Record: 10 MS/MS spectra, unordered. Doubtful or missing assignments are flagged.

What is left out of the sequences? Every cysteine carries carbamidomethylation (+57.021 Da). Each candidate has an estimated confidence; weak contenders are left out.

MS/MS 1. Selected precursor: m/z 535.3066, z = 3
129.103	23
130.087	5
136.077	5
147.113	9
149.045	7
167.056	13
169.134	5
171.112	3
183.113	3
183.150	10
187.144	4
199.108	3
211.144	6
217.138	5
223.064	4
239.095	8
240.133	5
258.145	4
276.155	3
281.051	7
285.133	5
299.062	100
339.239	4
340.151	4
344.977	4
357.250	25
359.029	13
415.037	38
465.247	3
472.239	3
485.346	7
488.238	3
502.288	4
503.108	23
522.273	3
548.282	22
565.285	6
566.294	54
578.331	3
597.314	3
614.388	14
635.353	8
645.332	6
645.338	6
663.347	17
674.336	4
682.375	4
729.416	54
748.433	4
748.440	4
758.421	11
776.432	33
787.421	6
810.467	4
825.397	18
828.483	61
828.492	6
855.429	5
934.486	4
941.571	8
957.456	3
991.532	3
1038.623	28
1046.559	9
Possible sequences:
- [Gln->pyro-Glu]-QQKPTPIVDEKPIK: 99%
PTMs: cyclisation to pyroglutamate on the N-terminus; Theoretical neutral mass: 1602.8981 Da; Error: -0.1 ppm; Backbone bonds with an ion: 9 of 13; From protein: Centrosome-associated zinc finger protein CP190 (LOC113503303, A0A7E5WJU0); Order not fixed by the main ion series: Q1-P4, P12-I13
Fragment matches: y1-H2O 129.103, y1-NH3 130.087, y1 147.113, internal-PT-CO 171.112, internal-PI-CO 183.150, internal-PT 199.108, internal-PI 211.144, internal-EK-H2O 240.133, internal-EK 258.145, y3-H2O 339.239, y3 357.250, b4 465.247, internal-VDEK 472.239, y4 485.346, b5-H2O 548.282, b5 566.294, y5 614.388, a6 635.353, b6-H2O 645.338, b6 663.347, internal-PIVDEK 682.375, y6 729.416, a7 748.440, b7-H2O 758.421, b7 776.432, y7-H2O 810.467, y7 828.483, y8 941.571, y9 1038.623

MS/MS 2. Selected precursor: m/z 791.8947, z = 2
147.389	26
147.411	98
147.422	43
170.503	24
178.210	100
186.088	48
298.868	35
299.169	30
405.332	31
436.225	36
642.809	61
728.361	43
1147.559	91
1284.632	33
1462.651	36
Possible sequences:
- NAIHANLTEEQSQK: 60%
Fragment matches: b2 186.088, b3 299.169, b4 436.225, y11++ 642.809, y10 1147.559, y11 1284.632

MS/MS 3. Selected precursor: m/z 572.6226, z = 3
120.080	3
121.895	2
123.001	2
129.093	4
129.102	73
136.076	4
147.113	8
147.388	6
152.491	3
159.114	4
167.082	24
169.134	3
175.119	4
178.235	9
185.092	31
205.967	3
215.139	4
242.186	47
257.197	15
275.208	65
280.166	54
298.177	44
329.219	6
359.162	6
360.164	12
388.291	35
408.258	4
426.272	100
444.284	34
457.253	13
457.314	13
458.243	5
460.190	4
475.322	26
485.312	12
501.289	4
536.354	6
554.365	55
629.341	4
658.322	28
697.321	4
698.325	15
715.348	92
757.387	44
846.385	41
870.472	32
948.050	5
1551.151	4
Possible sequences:
- VPVGGFAELMGSNGPQR: 90%
PTMs: none; Theoretical neutral mass: 1714.8461 Da; Error: -0.1 ppm; Backbone bonds with an ion: 6 of 16; Order not fixed by the main ion series: V1-E8, S12-N13, G14-Q16
Fragment matches: imm F 120.080, a2 169.134, y1 175.119, y4 457.253, y6 658.322, y7-NH3 698.325, y7 715.348, b8 757.387, y8 846.385, b9 870.472

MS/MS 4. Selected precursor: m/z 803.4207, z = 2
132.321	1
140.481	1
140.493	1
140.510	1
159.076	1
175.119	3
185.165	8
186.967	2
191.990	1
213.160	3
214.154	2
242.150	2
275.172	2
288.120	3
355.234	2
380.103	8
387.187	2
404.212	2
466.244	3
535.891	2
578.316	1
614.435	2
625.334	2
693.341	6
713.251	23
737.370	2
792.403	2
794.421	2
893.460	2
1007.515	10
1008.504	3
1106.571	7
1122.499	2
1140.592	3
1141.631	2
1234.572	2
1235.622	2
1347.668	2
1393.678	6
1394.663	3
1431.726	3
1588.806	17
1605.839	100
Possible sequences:
- QILISQADRDYQR: 90%
PTMs: none; Theoretical neutral mass: 1604.8271 Da; Error: -0.1 ppm; Backbone bonds with an ion: 5 of 12; Order not fixed by the main ion series: Q1-I2, I4-D8, R9-D10, Y11-Q12
Fragment matches: y1 175.119, a2 214.154, b2 242.150, b3 355.234, y3 466.244, y5 737.370, p-H2O++ 794.421, b10 1140.592, y10-NH3 1234.572, y11-NH3 1347.668, b12 1431.726, p 1605.839

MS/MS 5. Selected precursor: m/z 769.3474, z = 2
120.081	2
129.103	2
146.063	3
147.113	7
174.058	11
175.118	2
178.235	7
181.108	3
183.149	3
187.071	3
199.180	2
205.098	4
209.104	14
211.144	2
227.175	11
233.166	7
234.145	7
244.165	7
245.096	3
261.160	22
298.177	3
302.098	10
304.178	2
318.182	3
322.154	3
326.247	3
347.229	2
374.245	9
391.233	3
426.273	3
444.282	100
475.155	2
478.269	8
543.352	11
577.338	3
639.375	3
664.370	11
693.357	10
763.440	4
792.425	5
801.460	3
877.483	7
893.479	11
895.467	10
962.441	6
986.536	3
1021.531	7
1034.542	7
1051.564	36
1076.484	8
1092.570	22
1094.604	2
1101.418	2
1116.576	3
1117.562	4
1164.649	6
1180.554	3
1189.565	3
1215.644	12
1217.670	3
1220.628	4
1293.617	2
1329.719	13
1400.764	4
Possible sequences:
- [Acetyl]-MADDGENVSVMTVK: 90%
PTMs: acetylation on the N-terminus; Theoretical neutral mass: 1536.6800 Da; Error: +0.2 ppm; Backbone bonds with an ion: 10 of 13; Order not fixed by the main ion series: G5-E6, T12-V13
Fragment matches: y1-H2O 129.103, a1 146.063, y1 147.113, b1 174.058, b2 245.096, y3 347.229, b4 475.155, y4 478.269, y5 577.338, y6 664.370, y7 763.440, y8 877.483

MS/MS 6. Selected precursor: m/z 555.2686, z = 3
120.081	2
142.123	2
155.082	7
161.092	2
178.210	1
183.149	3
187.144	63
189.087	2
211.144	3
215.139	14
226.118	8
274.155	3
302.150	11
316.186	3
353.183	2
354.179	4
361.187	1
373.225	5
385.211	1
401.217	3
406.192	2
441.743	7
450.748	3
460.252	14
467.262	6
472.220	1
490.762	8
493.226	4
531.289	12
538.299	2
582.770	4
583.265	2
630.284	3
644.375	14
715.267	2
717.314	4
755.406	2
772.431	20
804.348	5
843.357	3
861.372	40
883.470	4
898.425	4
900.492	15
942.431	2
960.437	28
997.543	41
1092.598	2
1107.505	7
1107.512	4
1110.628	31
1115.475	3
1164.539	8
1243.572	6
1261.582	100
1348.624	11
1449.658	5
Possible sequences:
- TITSPGFVGSSHSSGDK: 99%
PTMs: none; Theoretical neutral mass: 1662.7849 Da; Error: -0.6 ppm; Backbone bonds with an ion: 12 of 16; From protein: phosphoglucomutase (alpha-D-glucose-1,6-bisphosphate-dependent) (LOC113503659, A0A7E5WL71); Order not fixed by the main ion series: T1-I2, S14-K17
Fragment matches: imm F 120.081, internal-PG 155.082, internal-TS-CO 161.092, a2 187.144, internal-TS 189.087, b2 215.139, internal-PGF 302.150, b3 316.186, internal-GFVG 361.187, b4-H2O 385.211, internal-PGFV 401.217, y4 406.192, y5 493.226, y12++ 582.770, y6 630.284, y7 717.314, y8 804.348, y9-H2O 843.357, y9 861.372, y10-H2O 942.431, y10 960.437, y11 1107.505, y12 1164.539, y13-H2O 1243.572, y13 1261.582, y14 1348.624, y15 1449.658

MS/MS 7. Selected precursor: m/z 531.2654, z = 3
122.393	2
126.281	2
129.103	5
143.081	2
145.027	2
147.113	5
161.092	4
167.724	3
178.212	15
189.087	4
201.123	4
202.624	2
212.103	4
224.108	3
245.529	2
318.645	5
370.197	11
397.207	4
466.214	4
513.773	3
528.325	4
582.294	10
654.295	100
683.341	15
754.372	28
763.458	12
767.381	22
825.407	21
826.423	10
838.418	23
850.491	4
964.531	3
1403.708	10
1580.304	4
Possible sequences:
- STGRHDIAATANSYK: 99%
PTMs: none; Theoretical neutral mass: 1590.7750 Da; Error: -0.4 ppm; Backbone bonds with an ion: 8 of 14; From protein: Aconitate hydratase, mitochondrial (LOC113494725, A0A7E5VL02); Order not fixed by the main ion series: S1-T2, G3-D6, A11-N12, S13-Y14
Fragment matches: y1-H2O 129.103, internal-AA 143.081, y1 147.113, a2 161.092, b2 189.087, b6-H2O++ 318.645, y3 397.207, internal-GRHD 466.214, y5 582.294, b6 654.295, y6 683.341, y7 754.372, b7 767.381, y8 825.407, b8 838.418, y13 1403.708

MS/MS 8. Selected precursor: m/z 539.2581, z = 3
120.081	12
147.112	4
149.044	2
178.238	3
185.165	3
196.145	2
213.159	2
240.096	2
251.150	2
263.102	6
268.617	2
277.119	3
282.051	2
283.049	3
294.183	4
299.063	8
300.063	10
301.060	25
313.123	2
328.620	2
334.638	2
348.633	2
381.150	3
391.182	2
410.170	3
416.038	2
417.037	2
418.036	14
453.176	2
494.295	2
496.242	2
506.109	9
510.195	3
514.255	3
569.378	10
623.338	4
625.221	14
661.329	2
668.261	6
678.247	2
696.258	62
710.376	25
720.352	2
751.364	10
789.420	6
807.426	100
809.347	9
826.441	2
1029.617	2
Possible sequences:
- DQHEDALPSESLFK: 99%
PTMs: none; Theoretical neutral mass: 1614.7526 Da; Error: -0.1 ppm; Backbone bonds with an ion: 10 of 13; From protein: A-kinase anchor protein 17A isoform X1 (LOC113493814, A0A7E5VH53); Order not fixed by the main ion series: D1-H3, S11-L12
Fragment matches: imm F 120.081, y1 147.112, y2 294.183, b6++ 348.633, b3 381.150, internal-HEDA 453.176, y4 494.295, b4 510.195, y5 623.338, b5 625.221, a6 668.261, b6-H2O 678.247, b6 696.258, y6 710.376, y7-H2O 789.420, y7 807.426, b7 809.347

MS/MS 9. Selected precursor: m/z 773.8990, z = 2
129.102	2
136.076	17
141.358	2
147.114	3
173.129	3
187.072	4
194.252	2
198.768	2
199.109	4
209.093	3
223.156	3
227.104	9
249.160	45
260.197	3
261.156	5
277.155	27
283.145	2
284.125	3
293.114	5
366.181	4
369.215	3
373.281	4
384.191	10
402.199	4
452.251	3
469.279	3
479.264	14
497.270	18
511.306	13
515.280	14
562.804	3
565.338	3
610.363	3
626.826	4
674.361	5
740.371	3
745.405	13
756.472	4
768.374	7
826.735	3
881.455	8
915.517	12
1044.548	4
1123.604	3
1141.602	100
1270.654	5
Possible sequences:
- IYEPEGLAYHLNK: 99%
PTMs: none; Theoretical neutral mass: 1545.7827 Da; Error: +0.5 ppm; Backbone bonds with an ion: 9 of 12; From protein: tRNA pseudouridine synthase (LOC113504525, A0A7E5WPR4); Order not fixed by the main ion series: I1-Y2, G6-L7, H10-L11
Fragment matches: y1-H2O 129.102, imm Y 136.076, y1 147.114, internal-EG 187.072, internal-EP-CO 199.109, internal-EP-H2O 209.093, internal-EP 227.104, a2 249.160, y2 261.156, b2 277.155, internal-PEG 284.125, internal-YE 293.114, y4 511.306, y11-H2O++ 626.826, y5 674.361, y6 745.405, y8 915.517, y9 1044.548, y10-H2O 1123.604, y10 1141.602, y11 1270.654

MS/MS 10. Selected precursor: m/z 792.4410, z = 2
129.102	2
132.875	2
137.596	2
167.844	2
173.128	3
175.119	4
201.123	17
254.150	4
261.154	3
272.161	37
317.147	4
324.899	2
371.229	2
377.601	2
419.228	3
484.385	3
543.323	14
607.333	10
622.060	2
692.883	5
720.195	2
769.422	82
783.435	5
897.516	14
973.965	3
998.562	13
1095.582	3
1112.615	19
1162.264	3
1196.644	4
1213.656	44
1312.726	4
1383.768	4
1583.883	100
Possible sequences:
- SLAVTNTKPEPIASR: 99%
PTMs: none; Theoretical neutral mass: 1582.8679 Da; Error: -0.3 ppm; Backbone bonds with an ion: 9 of 14; From protein: Uncharacterized protein LOC113498898 isoform X1 (LOC113498898, A0A7E5W2X2); Order not fixed by the main ion series: S1-L2, P9-E10, P11-S14
Fragment matches: a2 173.128, y1 175.119, b2 201.123, b3-H2O 254.150, b3 272.161, internal-TNT 317.147, b4 371.229, y5 543.323, y11++ 607.333, y7 769.422, p-H2O++ 783.435, y8 897.516, y9 998.562, y10-NH3 1095.582, y10 1112.615, y11 1213.656, y12 1312.726, y13 1383.768, p 1583.883

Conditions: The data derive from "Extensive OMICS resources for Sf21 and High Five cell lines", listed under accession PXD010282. The study's record names Spodoptera frugiperda and Trichoplusia ni. Protease: trypsin. Peaks come from MaxQuant's processed lists, in which most multiply charged fragments are given as 1+.